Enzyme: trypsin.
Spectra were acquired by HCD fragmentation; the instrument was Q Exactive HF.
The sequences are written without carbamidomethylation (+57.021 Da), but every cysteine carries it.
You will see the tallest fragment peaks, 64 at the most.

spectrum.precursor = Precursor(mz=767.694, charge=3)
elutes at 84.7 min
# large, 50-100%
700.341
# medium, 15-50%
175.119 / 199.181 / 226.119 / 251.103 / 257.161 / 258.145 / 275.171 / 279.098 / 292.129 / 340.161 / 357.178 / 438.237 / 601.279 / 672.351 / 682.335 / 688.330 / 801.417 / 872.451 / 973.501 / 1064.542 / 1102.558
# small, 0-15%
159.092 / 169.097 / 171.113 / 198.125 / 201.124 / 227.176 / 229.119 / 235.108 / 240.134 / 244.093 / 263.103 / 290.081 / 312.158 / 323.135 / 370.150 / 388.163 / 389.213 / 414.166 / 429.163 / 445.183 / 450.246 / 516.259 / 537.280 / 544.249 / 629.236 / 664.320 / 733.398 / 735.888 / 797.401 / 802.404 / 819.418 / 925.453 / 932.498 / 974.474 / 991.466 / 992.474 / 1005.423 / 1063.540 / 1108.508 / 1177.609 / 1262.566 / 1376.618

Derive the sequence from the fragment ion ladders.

For the precursor at m/z 767.694 in charge state 3+, the neutral mass is 2300.060 Da.

In the y series, reading runs from the C-terminus and begins at water plus a proton (19.018):
y2 275.171: +256.153 = possibly K + Q (order not shown)
y3 438.237: +163.066 = Y
y5 688.330: +250.093 = possibly S + Y (order not shown)
y6 801.417: +113.087 = L/I
y7 872.451: +71.034 = A
y8 973.501: +101.050 = T
y10 1262.566: +289.065 = possibly C(+57.02) + E (order not shown)
y11 1376.618: +114.052 = N
MH+ - last y ion: 924.45 = a gap, not read here

The b series goes from the N-terminus, and its starting value is a proton (1.007):
b2 251.103: +250.096 = possibly S + Y (order not shown)
b3 388.163: +137.060 = H
b4 445.183: +57.020 = G
b5 544.249: +99.066 = V
b6 601.279: +57.030 = G
b7 700.341: +99.062 = V
b8 797.401: +97.060 = P
b9 925.453: +128.052 = Q

That gives [gap 250.096]HGVGVPQN[gap 289.065]TAL[gap 250.093]Y[gap 256.153]; these steps do not settle the rest. Read L as L or I.

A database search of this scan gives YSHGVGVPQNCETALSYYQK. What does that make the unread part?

YS accounts for the 250.096 gap (calc. 250.095).
C(cam)E accounts for the 289.065 gap (calc. 289.073).
SY accounts for the 250.093 gap (calc. 250.095).
QK accounts for the 256.153 gap (calc. 256.154).
Total: 2300.053 Da calculated, 2300.060 Da from the precursor.

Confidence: 0.99
Ion assignments:
275.17 y2 +QK
438.24 y3 +Y
688.33 y5 +SY
801.42 y6 +L
872.45 y7 +A
973.50 y8 +T
1262.57 y10 +CE
1376.62 y11 +N
251.10 b2 +YS
388.16 b3 +H
445.18 b4 +G
544.25 b5 +V
601.28 b6 +G
700.34 b7 +V
797.40 b8 +P
925.45 b9 +Q
257.16 y2-H2O
258.15 y2-NH3
370.15 b3-H2O
682.34 b7-H2O
516.26 a5
672.35 a7
198.13 int PQ-CO
201.12 int LS
226.12 int PQ
290.08 int CE
292.13 int YQ
340.16 int PQN
414.17 int SYY
629.24 int PQNCE